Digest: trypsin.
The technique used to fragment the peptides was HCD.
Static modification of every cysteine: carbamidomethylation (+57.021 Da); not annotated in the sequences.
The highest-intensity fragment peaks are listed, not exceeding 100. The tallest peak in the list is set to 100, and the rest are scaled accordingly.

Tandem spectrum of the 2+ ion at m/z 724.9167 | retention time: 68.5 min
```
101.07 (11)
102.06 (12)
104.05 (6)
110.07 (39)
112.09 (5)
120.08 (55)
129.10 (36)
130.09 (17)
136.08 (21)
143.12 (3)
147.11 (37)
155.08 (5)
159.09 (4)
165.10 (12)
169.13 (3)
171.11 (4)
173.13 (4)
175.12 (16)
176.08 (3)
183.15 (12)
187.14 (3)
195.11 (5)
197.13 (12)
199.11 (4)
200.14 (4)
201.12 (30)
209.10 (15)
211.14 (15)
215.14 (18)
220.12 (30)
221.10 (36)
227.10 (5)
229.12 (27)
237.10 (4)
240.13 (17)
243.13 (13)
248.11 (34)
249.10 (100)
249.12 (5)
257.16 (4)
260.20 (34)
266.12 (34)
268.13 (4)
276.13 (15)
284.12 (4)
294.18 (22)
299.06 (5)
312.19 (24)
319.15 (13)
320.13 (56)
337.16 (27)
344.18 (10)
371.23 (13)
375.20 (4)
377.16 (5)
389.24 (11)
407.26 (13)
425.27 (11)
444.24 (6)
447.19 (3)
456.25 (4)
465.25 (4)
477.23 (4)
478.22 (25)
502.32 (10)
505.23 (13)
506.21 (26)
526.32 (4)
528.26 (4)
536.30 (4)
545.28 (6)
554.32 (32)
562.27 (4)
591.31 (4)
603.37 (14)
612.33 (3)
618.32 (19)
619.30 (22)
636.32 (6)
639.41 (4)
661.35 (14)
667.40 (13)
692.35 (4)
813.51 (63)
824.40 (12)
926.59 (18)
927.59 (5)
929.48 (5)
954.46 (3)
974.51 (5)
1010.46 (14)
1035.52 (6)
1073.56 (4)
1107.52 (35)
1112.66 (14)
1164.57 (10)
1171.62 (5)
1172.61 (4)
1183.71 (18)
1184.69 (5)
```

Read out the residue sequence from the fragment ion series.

The 2+ precursor at m/z 724.9167 corresponds to a neutral mass of 1447.819 Da.

Series: y; read from: C-terminus; start: water plus a proton (19.018):
y1 147.11: +128.09 = K
y2 260.20: +113.09 = L/I
y3 389.24: +129.04 = E
y4 502.32: +113.08 = L/I
y5 603.37: +101.05 = T
y7 813.51: +210.14 = perhaps L/I + P (order unknown)
y8 926.59: +113.08 = L/I
y9 1112.66: +186.07 = W
y10 1183.71: +71.05 = A
From the last y ion up to MH+: 265.12 = perhaps H + Q (order unknown)

Stepping through the b ions from the N-terminus, beginning from a proton (1.007):
b2 266.12: +265.11 = perhaps H + Q (order unknown)
b3 337.16: +71.04 = A
b5 636.32: +299.16 = perhaps L/I + W (order unknown)

Together the steps give (265.11 Da)AWL(210.14 Da)TLELK, with each open stretch written as its mass. I and L are not distinguished.

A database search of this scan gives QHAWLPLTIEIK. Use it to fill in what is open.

Gap 265.11 -> QH (265.117)
Gap 210.14 -> PL (210.137)
The peptide's calculated mass is 1447.819 Da.

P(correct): 0.99
Peak annotations: 101.07 is a1, 102.06 is E immonium, 110.07 is H immonium, 129.10 is y1-H2O, 130.09 is y1-NH3, 147.11 is y1, 159.09 is W immonium, 183.15 is int LP-CO, 187.14 is int LT-CO, 197.13 is int LT-H2O, 209.10 is int HA, 211.14 is int LP, 215.14 is int LT, 243.13 is int IE, 248.11 is b2-H2O, 249.10 is b2-NH3, 260.20 is y2, 266.12 is b2, 294.18 is int PLT-H2O, 312.19 is int PLT, 319.15 is b3-H2O, 320.13 is b3-NH3, 337.16 is b3, 344.18 is int TIE, 371.23 is y3-H2O, 389.24 is y3, 425.27 is int LPLT, 465.25 is b8-H2O²⁺, 502.32 is y4, 505.23 is b4-H2O, 506.21 is b4-NH3, 603.37 is y5, 618.32 is b5-H2O, 619.30 is b5-NH3, 636.32 is b5, 667.40 is int PLTIEI, 813.51 is y7, 926.59 is y8, 1112.66 is y9, 1171.62 is b10-H2O, 1172.61 is b10-NH3, 1183.71 is y10